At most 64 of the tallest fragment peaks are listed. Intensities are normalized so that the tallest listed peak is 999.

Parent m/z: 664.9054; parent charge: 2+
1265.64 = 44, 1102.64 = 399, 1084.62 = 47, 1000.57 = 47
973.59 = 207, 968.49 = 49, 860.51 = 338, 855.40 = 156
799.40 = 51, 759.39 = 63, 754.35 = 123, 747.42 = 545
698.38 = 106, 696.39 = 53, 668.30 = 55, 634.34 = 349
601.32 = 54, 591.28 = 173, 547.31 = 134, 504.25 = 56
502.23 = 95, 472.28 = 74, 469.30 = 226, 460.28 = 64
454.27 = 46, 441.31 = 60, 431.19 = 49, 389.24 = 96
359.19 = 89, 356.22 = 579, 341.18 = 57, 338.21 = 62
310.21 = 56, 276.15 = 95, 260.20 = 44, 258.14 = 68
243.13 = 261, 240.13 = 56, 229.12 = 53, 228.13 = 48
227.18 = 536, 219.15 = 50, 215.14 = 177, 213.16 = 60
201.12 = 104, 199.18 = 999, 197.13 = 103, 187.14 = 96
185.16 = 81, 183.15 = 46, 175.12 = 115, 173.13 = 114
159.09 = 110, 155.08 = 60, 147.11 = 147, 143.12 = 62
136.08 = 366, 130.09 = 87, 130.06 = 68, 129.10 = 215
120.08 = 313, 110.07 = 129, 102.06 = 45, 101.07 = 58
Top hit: not identified

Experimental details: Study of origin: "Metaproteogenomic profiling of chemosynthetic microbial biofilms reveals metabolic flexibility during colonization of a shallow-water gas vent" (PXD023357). Conditions of this sample: organism: microbial mat metagenome (Epsilon- and Gammaproteobacteria); material: filamentous microbial biofilm; setting: shallow-water marine gas vent, about 3 m depth; extract: total protein, Laemmli buffer and urea, in-gel trypsin digest; method: label-free nanoLC-MS/MS, C18, Q Exactive HF, data-dependent acquisition. Protease for the digest: trypsin.